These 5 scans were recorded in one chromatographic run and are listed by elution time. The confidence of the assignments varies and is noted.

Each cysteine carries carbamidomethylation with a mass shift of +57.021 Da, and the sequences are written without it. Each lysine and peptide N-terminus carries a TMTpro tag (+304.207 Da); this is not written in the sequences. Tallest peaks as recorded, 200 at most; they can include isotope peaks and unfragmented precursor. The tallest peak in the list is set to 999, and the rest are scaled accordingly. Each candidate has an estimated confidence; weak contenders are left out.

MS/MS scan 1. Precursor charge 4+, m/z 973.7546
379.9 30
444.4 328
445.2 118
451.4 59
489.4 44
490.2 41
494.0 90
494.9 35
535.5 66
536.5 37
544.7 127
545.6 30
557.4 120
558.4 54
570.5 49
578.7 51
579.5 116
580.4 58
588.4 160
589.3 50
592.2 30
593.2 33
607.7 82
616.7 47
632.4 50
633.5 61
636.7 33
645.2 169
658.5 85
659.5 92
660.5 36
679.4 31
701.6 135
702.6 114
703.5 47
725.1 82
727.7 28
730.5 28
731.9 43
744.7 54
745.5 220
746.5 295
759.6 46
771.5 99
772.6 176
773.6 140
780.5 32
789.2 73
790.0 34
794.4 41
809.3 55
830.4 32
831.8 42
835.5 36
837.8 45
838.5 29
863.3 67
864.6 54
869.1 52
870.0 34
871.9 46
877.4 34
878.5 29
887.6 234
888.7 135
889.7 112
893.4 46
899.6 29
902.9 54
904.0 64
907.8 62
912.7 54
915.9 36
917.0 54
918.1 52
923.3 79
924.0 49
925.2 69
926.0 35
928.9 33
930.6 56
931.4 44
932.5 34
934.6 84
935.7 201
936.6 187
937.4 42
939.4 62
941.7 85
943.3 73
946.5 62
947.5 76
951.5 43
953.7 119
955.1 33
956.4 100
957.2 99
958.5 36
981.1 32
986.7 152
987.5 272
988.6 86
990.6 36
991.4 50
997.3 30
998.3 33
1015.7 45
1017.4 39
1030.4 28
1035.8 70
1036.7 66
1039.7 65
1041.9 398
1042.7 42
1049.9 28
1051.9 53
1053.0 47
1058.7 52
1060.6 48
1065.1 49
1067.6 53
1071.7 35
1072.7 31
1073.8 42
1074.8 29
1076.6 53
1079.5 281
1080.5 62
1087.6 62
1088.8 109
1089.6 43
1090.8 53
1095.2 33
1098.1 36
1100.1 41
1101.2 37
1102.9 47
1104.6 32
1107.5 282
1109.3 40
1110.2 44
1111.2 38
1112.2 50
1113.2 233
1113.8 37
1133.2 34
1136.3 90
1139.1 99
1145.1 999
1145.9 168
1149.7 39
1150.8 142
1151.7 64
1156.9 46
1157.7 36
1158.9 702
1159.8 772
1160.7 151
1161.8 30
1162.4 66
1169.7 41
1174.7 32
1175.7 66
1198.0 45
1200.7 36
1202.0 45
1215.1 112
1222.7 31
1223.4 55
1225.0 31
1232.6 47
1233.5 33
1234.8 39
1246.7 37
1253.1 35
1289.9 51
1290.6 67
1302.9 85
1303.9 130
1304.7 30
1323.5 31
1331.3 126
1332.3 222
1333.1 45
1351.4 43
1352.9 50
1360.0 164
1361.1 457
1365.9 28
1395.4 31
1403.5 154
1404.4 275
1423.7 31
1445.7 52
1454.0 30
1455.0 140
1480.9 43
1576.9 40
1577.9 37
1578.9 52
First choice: ALVIGEVTSGGCQPPQTYHVDDTNLYLTIPTAR picked at isotope +1
Confidence: leaning, 80%
Competing matches: ALVIGEVTSGGCQPPQTYHVDDTN(deam)LYLTIPTAR (doubtful, 5%)
Source protein: Retinol-binding protein 3 (RBP3, P10745)
Species: Homo sapiens
Measured neutral mass: 3890.989 Da (M+1 peak)
Annotated peaks (top candidate):
444.4 y4
887.6 b6
935.7 y25+++
772.6 y20+++
588.4 b3
986.7 b7
1150.8 b19++
888.7 b6 isotope
701.6 b4
557.4 y5
445.2 y4 isotope
771.5 y7
658.5 y6
934.6 y8
558.4 y5 isotope
589.3 b3 isotope
489.4 b2
1576.9 b13
1577.9 b13 isotope
1174.7 b9

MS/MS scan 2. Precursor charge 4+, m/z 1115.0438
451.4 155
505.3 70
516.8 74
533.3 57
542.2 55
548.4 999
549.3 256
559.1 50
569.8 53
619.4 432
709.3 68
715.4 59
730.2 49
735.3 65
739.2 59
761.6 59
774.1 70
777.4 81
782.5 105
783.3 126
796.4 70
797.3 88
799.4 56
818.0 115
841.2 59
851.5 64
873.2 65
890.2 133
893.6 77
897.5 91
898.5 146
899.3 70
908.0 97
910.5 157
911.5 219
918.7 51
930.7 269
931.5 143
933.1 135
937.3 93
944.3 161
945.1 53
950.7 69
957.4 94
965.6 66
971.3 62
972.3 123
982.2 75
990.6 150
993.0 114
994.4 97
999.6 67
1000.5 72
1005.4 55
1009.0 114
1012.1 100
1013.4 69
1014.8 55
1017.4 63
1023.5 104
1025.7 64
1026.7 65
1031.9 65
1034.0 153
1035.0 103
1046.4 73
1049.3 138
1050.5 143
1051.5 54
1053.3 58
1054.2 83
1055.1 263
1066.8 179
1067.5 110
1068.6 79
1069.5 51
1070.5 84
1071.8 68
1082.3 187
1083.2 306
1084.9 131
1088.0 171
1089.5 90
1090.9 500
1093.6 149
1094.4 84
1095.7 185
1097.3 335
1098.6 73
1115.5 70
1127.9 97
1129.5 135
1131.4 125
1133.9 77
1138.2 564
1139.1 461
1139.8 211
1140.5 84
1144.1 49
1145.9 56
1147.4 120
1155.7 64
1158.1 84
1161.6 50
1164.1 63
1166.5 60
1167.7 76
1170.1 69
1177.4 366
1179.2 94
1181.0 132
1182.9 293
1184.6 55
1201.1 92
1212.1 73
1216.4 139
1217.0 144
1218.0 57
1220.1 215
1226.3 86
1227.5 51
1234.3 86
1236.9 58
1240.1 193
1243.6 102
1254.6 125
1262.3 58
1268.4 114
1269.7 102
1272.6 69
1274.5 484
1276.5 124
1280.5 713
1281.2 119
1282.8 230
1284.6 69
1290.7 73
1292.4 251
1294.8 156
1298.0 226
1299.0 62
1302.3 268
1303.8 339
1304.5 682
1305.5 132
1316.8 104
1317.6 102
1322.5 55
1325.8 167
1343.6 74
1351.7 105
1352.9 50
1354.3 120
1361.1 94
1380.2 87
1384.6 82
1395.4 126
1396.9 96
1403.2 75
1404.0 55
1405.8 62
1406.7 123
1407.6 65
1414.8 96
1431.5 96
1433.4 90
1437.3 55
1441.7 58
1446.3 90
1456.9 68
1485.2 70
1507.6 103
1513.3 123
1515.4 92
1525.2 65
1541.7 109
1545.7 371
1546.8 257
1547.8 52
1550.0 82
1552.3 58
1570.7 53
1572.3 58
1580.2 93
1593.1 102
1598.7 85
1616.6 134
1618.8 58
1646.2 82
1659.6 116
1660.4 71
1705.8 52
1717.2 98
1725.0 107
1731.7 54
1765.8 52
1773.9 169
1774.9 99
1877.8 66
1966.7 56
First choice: SIQYTDAGEYICTASNTIGQDSQSM(ox)YLEVQYAPK picked at isotope +1
Confidence: fairly confident, 85%
Explained intensity: 19%
Source protein: Neural cell adhesion molecule 1 (NCAM1, P13591)
Species: Homo sapiens
Measured neutral mass: 4456.146 Da (M+1 peak)
Annotated peaks:
548.4 y2
1138.2 b18-H2O++
1090.9 b17++
619.4 y3
1545.7 b11
1546.8 b11 isotope
549.3 y2 isotope
1773.9 b29++
1325.8 y21++
910.5 y5
451.4 y1
782.5 y4
1269.7 b9
994.4 b6-H2O
1414.8 y9
897.5 b5
1140.5 b8
1054.2 y15++
796.4 b4
1877.8 b14
1705.8 b12

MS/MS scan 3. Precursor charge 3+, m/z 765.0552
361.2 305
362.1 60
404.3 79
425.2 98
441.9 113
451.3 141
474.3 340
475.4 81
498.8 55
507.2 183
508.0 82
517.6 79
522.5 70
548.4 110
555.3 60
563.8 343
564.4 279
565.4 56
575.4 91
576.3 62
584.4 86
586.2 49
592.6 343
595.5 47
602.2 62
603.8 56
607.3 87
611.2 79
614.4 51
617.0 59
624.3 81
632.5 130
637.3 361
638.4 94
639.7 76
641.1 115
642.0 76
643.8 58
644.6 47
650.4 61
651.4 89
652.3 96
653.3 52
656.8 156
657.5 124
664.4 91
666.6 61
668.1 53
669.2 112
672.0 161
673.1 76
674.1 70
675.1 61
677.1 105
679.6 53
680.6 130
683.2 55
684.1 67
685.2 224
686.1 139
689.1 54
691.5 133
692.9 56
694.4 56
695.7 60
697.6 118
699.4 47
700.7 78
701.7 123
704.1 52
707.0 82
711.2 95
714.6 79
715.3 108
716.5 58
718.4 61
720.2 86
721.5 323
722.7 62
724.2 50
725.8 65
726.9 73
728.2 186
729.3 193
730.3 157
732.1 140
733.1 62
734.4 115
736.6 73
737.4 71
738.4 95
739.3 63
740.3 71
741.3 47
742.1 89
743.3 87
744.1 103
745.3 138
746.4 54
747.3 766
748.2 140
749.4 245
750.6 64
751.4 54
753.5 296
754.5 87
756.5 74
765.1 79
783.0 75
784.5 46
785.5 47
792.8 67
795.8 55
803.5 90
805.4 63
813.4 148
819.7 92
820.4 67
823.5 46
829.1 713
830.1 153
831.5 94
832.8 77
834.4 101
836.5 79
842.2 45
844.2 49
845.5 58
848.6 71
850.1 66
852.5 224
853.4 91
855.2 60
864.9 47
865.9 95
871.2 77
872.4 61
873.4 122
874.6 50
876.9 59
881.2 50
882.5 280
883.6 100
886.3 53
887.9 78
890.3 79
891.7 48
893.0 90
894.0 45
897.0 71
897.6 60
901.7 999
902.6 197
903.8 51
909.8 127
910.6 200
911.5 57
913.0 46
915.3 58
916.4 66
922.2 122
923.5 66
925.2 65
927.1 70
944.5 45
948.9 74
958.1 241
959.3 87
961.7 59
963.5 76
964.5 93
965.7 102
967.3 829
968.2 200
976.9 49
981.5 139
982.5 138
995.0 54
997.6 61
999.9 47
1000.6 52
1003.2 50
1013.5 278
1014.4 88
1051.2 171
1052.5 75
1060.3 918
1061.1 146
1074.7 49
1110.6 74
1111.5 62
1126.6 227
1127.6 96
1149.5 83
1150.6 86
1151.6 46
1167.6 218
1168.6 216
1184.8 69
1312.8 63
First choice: VLYSN(deam)MLGEENTYLWR
Confidence: confident, 98%
Explained intensity: 33%
Source protein: Solute carrier family 25 member 3 (SLC25A3, Q00325)
Species: Homo sapiens
Measured neutral mass: 2292.144 Da
Annotated peaks:
901.7 b13-H2O++
1060.3 b15++
967.3 b14++
829.1 b12++
637.3 y4
592.6 b8++
474.3 y3
721.5 b10++
361.2 y2
882.5 b5
1013.5 b6
1126.6 b7
852.5 y6
1167.6 y9
910.6 b13++
981.5 y7
641.1 y10++
834.4 y6-H2O
883.6 b5 isotope
1127.6 b7 isotope
738.4 y5
638.4 y4 isotope
853.4 y6 isotope
1014.4 b6 isotope
584.4 y9++
475.4 y3 isotope
404.3 b1
1110.6 y8
1111.5 y8 isotope
362.1 y2 isotope

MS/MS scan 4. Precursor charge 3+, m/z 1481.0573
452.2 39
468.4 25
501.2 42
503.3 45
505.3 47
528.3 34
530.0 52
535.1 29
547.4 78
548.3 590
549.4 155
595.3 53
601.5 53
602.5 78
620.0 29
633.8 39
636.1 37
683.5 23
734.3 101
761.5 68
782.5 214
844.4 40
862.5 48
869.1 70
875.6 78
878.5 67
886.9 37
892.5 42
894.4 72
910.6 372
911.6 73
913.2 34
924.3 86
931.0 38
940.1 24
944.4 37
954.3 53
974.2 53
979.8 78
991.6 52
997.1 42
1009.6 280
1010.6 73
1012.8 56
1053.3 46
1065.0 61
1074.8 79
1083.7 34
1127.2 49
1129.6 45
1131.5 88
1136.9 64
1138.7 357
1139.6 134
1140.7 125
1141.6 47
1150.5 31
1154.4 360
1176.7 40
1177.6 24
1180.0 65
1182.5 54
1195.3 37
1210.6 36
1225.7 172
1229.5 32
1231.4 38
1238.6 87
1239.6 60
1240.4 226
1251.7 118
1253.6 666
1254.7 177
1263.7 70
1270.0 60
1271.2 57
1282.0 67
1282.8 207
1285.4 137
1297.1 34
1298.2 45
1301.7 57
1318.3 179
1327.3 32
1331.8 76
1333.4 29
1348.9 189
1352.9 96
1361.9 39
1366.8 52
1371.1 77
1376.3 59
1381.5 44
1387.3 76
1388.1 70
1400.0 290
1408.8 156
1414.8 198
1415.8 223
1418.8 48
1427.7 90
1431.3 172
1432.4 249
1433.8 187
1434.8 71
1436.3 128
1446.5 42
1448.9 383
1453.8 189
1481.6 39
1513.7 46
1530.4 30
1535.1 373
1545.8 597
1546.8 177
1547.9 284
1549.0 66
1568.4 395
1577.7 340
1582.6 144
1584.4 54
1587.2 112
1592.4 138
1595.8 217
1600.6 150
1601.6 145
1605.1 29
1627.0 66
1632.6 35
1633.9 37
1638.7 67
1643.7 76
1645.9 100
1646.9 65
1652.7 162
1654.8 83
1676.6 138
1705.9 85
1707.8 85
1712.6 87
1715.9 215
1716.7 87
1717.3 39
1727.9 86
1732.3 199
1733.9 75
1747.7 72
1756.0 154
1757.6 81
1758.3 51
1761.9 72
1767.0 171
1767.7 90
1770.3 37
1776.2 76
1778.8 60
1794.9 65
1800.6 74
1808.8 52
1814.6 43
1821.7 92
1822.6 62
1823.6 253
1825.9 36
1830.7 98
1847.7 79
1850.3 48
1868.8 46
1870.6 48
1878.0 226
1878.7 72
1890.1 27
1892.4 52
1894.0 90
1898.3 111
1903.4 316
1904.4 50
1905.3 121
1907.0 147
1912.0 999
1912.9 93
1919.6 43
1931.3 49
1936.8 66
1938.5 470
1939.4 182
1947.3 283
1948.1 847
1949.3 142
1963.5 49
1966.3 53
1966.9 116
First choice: SIQYTDAGEYICTASN(deam)TIGQDSQSMYLEVQYAPK
Confidence: doubtful, 35%
Competing matches: SIQYTDAGEYICTASNTIGQ(deam)DSQSMYLEVQYAPK (doubtful, 20%); SIQYTDAGEYICTASNTIGQDSQ(deam)SMYLEVQYAPK (doubtful, 20%); SIQ(deam)YTDAGEYICTASNTIGQDSQSMYLEVQYAPK (doubtful, 5%)
Source protein: Neural cell adhesion molecule 1 (NCAM1, P13591)
Species: Homo sapiens
Measured neutral mass: 4440.150 Da
Annotated peaks (top candidate):
1912.0 b31++
1545.8 y10 or b11
548.3 y2
1938.5 b32-H2O++
1448.9 y23++ or b24++
910.6 y5
1138.7 y7
1577.7 y25-H2O++
1947.3 b32++
1009.6 y6
1823.6 y30++
1878.0 b14
1240.4 b20++
1415.8 b10-NH3
1595.8 b26++
782.5 y4
1282.8 y20++
1414.8 y9
1318.3 y21++
1652.7 b27++
549.4 y2 isotope
1139.6 y7 isotope
1905.3 y31++
1251.7 y8
1131.5 y17++
1705.9 b12
1707.8 b28-H2O++
911.6 y5 isotope
1010.6 y6 isotope
505.3 b2
892.5 y5-H2O

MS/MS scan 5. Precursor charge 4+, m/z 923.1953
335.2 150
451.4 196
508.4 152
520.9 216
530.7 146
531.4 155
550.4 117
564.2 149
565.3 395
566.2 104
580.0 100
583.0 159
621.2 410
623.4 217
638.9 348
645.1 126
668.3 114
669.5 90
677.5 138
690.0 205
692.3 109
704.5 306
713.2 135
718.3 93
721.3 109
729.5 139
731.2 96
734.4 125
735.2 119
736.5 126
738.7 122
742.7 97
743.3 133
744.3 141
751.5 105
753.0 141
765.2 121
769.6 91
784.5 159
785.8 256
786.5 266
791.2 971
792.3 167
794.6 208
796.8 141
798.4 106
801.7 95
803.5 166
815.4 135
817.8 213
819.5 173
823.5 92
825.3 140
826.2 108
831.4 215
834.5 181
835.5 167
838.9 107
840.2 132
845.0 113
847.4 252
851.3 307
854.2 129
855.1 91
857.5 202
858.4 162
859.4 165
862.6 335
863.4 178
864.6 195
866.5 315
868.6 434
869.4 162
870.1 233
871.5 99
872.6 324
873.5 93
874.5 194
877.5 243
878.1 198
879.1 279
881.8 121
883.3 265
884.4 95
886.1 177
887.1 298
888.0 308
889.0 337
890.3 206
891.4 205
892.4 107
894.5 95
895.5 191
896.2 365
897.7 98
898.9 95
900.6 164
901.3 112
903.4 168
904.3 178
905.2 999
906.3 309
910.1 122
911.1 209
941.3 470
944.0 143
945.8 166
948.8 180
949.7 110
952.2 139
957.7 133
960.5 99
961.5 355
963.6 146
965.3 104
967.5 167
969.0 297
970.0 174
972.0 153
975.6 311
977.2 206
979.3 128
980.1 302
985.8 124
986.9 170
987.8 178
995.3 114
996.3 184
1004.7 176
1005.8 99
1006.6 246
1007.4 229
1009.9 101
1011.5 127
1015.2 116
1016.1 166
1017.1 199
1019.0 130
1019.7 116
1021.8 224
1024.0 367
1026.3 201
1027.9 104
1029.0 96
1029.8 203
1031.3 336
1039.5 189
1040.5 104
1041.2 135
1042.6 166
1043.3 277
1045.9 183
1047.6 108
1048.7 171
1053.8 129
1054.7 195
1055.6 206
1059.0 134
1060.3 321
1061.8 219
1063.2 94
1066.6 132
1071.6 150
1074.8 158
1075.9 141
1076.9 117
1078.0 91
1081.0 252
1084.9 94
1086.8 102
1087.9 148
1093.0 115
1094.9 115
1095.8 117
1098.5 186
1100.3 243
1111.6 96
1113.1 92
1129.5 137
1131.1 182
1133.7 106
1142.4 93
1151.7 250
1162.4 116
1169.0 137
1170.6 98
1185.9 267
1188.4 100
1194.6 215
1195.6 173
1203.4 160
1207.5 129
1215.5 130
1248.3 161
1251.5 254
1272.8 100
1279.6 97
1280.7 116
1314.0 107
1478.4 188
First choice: GHTELDTAFMYSDGQSETILGGLGLGLGGGDCR picked at isotope +1
Confidence: confident, 98%
Explained intensity: 14%
Source protein: Aflatoxin B1 aldehyde reductase member 2 (AKR7A2, O43488)
Species: Homo sapiens
Measured neutral mass: 3688.752 Da (M+1 peak)
Annotated peaks:
791.2 y8
621.2 y6
565.3 b8++
961.5 y10
638.9 b9++
1060.3 y22++
866.5 y18++
704.5 b10++
1194.6 b19++
1478.4 b26++
904.3 y9
792.3 y8 isotope
335.2 y2
564.2 y5
734.4 y7
1280.7 y25++
1188.4 y13
1279.6 b21++

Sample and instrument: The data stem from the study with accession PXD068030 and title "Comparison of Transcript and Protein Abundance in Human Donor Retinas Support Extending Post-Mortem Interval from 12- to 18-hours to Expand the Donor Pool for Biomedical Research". Source organism: Homo sapiens. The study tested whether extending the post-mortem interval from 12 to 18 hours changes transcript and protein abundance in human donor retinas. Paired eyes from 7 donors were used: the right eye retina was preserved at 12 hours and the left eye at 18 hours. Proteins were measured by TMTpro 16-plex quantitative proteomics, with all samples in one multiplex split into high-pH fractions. Digestion of the proteins employed trypsin. Acquisition details: instrument Orbitrap Eclipse, fragmentation CID. The fragment scans are low resolution (about ±0.5 m/z).